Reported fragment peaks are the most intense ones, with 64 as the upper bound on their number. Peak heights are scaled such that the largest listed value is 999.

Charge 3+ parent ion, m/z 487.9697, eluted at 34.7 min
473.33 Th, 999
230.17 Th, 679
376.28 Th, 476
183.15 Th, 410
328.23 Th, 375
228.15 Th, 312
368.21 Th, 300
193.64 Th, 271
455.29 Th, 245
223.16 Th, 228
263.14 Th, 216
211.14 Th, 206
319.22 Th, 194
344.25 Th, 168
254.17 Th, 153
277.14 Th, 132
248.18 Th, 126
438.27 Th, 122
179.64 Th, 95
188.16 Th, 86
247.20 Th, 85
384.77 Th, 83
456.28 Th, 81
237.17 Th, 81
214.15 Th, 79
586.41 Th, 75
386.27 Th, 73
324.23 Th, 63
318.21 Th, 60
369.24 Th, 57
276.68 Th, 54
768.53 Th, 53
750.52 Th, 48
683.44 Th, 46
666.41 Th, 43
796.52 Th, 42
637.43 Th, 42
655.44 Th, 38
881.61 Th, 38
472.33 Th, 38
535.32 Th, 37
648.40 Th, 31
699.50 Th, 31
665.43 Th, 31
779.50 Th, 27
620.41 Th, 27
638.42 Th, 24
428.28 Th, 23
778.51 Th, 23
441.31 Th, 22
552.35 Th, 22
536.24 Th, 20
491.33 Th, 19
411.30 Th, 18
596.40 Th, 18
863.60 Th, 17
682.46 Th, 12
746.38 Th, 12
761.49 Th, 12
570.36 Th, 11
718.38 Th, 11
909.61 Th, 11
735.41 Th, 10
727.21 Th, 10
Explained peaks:
473.33: y(2)
230.17: cleaved tag
376.28: y(1)
228.15: b(2)-H3PO4^2
193.64: b(1)^2
455.29: b(2)-H3PO4
277.14: b(2)^2
237.17: y(2)^2
586.41: y(3)
386.27: b(1)
324.23: int PIL
276.68: b(3)-H3PO4^2
699.50: y(4)
665.43: b(4)-H3PO4
778.51: b(5)-H3PO4
552.35: b(3)-H3PO4
536.24: b(2)-NH3
746.38: b(4)-NH3
Matches:
  [TMT6plex]-RS[Phospho]PILLPK[TMT6plex] [very high]
Mods: a TMT 6/10/11-plex tag on the N-terminus, phosphorylation on S2 and a TMT 6/10/11-plex tag on K8
Chemical formula: C59[13C]8H119N14[15N]2O17P
Mass error: -0.9 ppm
Matched intensity: 48%
Bond coverage: 6 of 7
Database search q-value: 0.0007
Protein match: Protein bicaudal D homolog 2 (BICD2, Q8TD16)
Protein's organism: Homo sapiens

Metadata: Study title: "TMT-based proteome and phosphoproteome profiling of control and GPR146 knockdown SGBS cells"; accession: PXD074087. organism=Homo sapiens. Conditions of this sample: strain: SGBS; material: preadipocyte cells; extract: TiO2-enriched phosphopeptides; multiplexed conditions: control and GPR146 knockdown, 3 replicates each. The enzyme used for digestion was trypsin. Fragmentation by HCD; spectra measured on Orbitrap Fusion Lumos.